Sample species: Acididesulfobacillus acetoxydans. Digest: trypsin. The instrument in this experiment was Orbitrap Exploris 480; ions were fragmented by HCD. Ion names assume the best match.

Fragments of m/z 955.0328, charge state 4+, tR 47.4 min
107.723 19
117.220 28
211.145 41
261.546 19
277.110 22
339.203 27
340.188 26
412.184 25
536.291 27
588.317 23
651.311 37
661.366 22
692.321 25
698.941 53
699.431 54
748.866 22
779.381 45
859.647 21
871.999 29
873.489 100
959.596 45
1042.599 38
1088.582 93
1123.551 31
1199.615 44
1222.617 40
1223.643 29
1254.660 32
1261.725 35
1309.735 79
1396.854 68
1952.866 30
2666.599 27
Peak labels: y9+ = 959.596, y13+ = 1396.854, y13++ = 698.941, y24++ = 1309.735, y24+++ = 873.489, b11+ = 1199.615, int. PLQ = 339.203, int. PLE = 340.188, int. EPGQ = 412.184, int. PPNNLD = 651.311
Putative peptide: FTPLEPGQETVPPNNLDLIMDVPLQVSVELGKAKK (prob. 0.60)
Observed mass: 3816.102 Da